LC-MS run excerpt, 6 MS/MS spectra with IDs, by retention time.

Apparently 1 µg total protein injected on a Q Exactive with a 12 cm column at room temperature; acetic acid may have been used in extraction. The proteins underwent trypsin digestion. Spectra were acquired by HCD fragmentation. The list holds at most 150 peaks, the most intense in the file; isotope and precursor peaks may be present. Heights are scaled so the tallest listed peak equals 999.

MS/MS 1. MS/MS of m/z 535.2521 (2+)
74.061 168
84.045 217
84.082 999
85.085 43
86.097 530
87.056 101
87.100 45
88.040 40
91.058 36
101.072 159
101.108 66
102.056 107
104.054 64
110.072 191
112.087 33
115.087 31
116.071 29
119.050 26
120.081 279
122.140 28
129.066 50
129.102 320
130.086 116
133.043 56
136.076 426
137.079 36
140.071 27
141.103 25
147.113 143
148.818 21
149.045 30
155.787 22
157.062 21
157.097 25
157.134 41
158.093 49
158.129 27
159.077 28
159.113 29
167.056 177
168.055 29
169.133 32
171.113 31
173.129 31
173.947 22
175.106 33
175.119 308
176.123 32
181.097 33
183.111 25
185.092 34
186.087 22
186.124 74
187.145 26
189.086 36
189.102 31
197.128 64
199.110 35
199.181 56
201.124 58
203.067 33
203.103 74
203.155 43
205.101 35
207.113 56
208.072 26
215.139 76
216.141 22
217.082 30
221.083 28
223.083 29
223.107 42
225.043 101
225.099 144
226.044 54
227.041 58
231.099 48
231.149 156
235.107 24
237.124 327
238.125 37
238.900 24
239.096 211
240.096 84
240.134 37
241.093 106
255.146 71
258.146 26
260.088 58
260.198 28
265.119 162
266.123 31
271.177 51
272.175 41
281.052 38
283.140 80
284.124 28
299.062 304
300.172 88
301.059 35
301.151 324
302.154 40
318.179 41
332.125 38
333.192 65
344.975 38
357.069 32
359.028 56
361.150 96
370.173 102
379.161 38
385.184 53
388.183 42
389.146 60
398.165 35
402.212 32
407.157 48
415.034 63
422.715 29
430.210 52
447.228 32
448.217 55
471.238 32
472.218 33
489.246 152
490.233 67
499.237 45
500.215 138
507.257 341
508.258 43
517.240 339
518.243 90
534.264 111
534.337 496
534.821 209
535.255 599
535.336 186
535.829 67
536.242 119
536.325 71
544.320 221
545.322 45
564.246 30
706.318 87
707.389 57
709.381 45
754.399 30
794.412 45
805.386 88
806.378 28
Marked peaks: 84.082 (K-NH3 immonium), 535.255 (precursor^2), 136.076 (Y immonium), 237.124 (a2), 301.151 (y3-NH3), 129.102 (y1-H2O), 74.061 (a1), 265.119 (b2), 147.113 (y1), 130.086 (y1-NH3), 87.056 (N immonium), 805.386 (y8), 706.318 (y7), 186.124 (y2-H2O), 101.108 (K immonium), 104.054 (M immonium), 85.085 (K-NH3 immonium iso1), 318.179 (y3), 88.040 (D immonium), 302.154 (y3-NH3 iso1), 238.125 (a2 iso1), 137.079 (Y immonium iso1), 266.123 (b2 iso1), 564.246 (y5)
Candidates:
- TYVAAMDNGK 0.90
PTMs: none
Mass error: -1.3 ppm
Order not shown by the fragments: T1-Y2, M6-D7, N8-G9

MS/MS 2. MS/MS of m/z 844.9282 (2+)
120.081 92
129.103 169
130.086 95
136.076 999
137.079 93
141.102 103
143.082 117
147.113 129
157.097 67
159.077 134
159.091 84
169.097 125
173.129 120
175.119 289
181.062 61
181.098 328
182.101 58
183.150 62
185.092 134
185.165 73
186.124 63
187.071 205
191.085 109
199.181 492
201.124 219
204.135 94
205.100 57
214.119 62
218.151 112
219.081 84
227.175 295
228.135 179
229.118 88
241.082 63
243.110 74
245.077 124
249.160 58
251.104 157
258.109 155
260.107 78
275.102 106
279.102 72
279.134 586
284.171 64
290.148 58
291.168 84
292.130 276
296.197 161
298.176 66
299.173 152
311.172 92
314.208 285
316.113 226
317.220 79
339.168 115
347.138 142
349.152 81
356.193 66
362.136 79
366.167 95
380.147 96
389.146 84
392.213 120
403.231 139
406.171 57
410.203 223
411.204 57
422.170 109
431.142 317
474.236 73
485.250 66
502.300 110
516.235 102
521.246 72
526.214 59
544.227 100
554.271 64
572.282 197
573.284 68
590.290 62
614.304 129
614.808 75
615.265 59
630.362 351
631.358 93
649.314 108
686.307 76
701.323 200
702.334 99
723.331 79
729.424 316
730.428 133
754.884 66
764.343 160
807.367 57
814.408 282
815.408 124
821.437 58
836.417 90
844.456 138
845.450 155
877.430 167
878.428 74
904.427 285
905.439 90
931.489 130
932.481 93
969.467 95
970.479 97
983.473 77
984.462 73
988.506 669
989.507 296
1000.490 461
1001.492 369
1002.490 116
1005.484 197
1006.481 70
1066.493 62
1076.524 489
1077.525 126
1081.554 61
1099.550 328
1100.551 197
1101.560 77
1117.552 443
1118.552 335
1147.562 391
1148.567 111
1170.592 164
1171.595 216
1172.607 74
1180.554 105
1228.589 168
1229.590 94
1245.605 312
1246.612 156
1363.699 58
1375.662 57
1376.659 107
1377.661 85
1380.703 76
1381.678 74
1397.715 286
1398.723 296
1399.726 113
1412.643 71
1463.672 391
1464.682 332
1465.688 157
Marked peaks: 136.076 (Y immonium), 988.506 (b9), 1000.490 (y8), 1117.552 (b10), 1001.492 (y8 iso1), 1118.552 (b10 iso1), 1099.550 (y9), 989.507 (b9 iso1), 1398.723 (y13 iso1), 1397.715 (y13), 814.408 (y7), 292.130 (b2), 1171.595 (y10 iso1), 701.323 (y6), 572.282 (y5), 1100.551 (y9 iso1), 228.135 (GGL internal), 129.103 (y1-H2O), 1170.592 (y10), 299.173 (GGLA internal), 147.113 (y1), 815.408 (y7 iso1), 1002.490 (y8 iso2), 1399.726 (y13 iso2), 275.102 (b2-NH3), 130.086 (y1-NH3), 137.079 (Y immonium iso1), 836.417 (precursor-NH3^2), 389.146 (b4-NH3), 159.091 (W immonium), 349.152 (b3), 983.473 (y8-NH3), 1101.560 (y9 iso2), 1380.703 (y13-NH3), 243.110 (QGG internal), 1172.607 (y10 iso2), 573.284 (y5 iso1), 356.193 (QGGL internal), 754.884 (y14-NH3^2), 485.250 (y4), 284.171 (y2), 554.271 (y5-H2O), 590.290 (b6), 1081.554 (y9-H2O), 406.171 (b4)
Candidates:
- YQGGLAVWLESSNHK 0.99
PTMs: none
Mass error: +5.9 ppm
Order not shown by the fragments: Y1-Q2, S12-N13
Likely also present: DAEDLAAQLDQETSGK/2 at m/z 845.89, with 187.071 (b2), 204.135 (y2), 291.168 (y3), 316.113 (b3), 392.213 (y4), 431.142 (b4), 544.227 (b5), 615.265 (b6), 649.314 (y6), 764.343 (y7), 877.430 (y8), 1005.484 (y9), 1076.524 (y10), 1147.562 (y11)

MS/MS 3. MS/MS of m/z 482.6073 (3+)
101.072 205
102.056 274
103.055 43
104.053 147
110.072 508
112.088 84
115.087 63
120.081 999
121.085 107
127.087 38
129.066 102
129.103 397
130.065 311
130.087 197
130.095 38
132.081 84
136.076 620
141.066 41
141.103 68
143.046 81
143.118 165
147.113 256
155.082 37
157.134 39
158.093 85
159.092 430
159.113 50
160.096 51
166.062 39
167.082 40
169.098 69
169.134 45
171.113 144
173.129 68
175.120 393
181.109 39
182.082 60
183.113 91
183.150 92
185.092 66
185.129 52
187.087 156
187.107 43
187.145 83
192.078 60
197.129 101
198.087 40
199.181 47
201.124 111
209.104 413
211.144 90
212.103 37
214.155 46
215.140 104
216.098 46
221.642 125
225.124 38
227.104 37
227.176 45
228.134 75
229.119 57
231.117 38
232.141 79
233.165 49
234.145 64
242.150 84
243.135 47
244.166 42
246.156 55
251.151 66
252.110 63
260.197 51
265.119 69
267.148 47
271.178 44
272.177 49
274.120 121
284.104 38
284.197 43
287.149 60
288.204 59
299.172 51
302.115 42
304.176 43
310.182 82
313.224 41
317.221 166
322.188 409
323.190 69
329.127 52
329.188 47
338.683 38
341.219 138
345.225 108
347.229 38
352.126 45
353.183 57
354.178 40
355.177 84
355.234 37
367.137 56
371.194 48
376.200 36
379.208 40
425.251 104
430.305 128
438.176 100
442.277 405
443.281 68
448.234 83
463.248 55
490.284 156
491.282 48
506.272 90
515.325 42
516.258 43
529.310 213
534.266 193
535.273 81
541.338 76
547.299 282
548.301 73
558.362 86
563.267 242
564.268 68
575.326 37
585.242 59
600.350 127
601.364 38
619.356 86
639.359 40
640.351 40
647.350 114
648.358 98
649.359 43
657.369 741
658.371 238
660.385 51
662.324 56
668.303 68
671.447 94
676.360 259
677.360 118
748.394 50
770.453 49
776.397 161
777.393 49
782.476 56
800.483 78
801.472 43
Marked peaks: 657.369 (y7), 110.072 (H immonium), 159.092 (W immonium), 209.104 (b2), 322.188 (b3), 442.277 (y4), 175.120 (y1), 676.360 (b6), 658.371 (y7 iso1), 529.310 (y5), 600.350 (y6), 221.642 (y4^2), 677.360 (b6 iso1), 345.225 (y3), 425.251 (y4-NH3), 648.358 (a6), 619.356 (y12^2), 158.093 (y1-NH3), 242.150 (LGA internal), 112.088 (R-NH3 immonium), 355.177 (PAW internal), 232.141 (y2), 323.190 (b3 iso1), 443.281 (y4 iso1), 160.096 (W immonium iso1), 770.453 (y8), 329.188 (y7^2), 216.098 (GAS internal), 649.359 (a6 iso1), 304.176 (b3-H2O), 198.087 (GAS-H2O internal), 639.359 (y7-H2O), 181.109 (a2), 338.683 (b6^2)
Candidates:
- AHIPAWLGASPLGR 0.99
PTMs: none
Mass error: +4.3 ppm
Order not shown by the fragments: A1-H2, P4-W6

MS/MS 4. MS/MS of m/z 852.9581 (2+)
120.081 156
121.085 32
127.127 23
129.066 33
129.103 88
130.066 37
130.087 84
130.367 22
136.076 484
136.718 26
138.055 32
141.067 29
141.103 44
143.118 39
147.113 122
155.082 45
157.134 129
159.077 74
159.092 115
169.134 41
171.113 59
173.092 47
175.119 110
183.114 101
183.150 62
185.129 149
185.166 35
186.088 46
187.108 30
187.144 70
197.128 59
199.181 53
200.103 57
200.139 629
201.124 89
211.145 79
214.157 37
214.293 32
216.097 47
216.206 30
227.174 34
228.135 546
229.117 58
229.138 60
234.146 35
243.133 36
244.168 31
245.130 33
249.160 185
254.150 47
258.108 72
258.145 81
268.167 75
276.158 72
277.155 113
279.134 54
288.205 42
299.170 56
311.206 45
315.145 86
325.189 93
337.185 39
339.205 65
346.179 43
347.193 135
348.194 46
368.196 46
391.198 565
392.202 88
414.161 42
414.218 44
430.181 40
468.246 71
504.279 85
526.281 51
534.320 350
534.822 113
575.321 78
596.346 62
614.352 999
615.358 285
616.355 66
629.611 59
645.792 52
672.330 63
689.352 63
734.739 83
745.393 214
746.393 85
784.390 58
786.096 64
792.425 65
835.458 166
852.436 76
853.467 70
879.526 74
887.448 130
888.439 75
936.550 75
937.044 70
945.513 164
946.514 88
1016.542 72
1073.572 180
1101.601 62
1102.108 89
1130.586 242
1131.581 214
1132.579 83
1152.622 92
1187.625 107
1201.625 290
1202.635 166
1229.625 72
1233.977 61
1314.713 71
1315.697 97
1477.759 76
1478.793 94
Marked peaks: 614.352 (y6), 200.139 (a2), 391.198 (b3), 228.135 (b2), 136.076 (Y immonium), 1201.625 (y13), 615.358 (y6 iso1), 1130.586 (y12), 745.393 (y7), 1131.581 (y12 iso1), 249.160 (IY-CO internal), 1073.572 (y11), 1202.635 (y13 iso1), 945.513 (y9), 185.129 (LA internal), 347.193 (y3), 157.134 (LA-CO internal), 147.113 (y1), 277.155 (IY internal), 183.114 (SL-H2O internal), 201.124 (SL internal), 129.103 (y1-H2O), 392.202 (b3 iso1), 946.514 (y9 iso1), 504.279 (b4), 746.393 (y7 iso1), 130.087 (y1-NH3), 1132.579 (y12 iso2), 258.145 (y2-H2O), 575.321 (b5), 1477.759 (y15), 268.167 (PGI internal), 159.077 (AS internal), 276.158 (y2), 1016.542 (y10), 1314.713 (y14), 468.246 (PGIAE internal), 339.205 (PGIA internal), 672.330 (b7-NH3), 596.346 (y6-H2O), 229.138 (b2 iso1), 171.113 (GI internal), 299.170 (LAGG internal), 216.097 (GAS internal), 348.194 (YLA internal), 186.088 (AGG internal), 155.082 (PG internal), 143.118 (GI-CO internal), 129.066 (AG internal), 245.130 (LM internal), 141.067 (AS-H2O internal)
Candidates:
- NIYLAGGASLMPGIAEK 0.99
PTMs: none
Mass error: +5.9 ppm
Order not shown by the fragments: N1-I2, S9-L10, P12-I14

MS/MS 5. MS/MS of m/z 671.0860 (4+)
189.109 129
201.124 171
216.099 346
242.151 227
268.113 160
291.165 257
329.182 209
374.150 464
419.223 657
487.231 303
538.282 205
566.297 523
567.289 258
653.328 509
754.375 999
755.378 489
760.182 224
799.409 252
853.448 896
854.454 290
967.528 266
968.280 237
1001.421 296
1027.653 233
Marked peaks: 754.375 (y8), 853.448 (y9), 419.223 (y5), 566.297 (y6), 653.328 (y7), 755.378 (y8 iso1), 374.150 (b3), 216.099 (SQ internal), 487.231 (b4), 854.454 (y9 iso1), 291.165 (y3), 242.151 (QI internal), 329.182 (LSQ internal), 201.124 (LS internal)
Candidates:
- MNQIDEDATLSQLANALVTSFGASGK 0.90
PTMs: none
Mass error: +5.0 ppm
Order not shown by the fragments: M1-Q3, D5-L17, G22-A23, S24-K26

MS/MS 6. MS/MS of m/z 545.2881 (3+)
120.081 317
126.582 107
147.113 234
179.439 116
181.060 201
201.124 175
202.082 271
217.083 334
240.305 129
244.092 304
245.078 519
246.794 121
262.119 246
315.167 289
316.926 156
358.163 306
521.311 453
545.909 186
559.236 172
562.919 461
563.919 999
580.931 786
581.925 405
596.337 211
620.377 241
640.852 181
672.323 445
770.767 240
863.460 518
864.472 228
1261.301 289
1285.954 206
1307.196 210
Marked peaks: 245.078 (b2), 863.460 (y7), 521.311 (y4), 672.323 (b6), 217.083 (a2), 120.081 (F immonium), 358.163 (b3), 315.167 (LSN internal), 620.377 (y5), 147.113 (y1), 559.236 (b5)
Candidates:
- DELSNLVNEVFNLK 0.99
PTMs: none
Mass error: +4.0 ppm
Order not shown by the fragments: D1-E2, S4-N5, N8-E9, F11-L13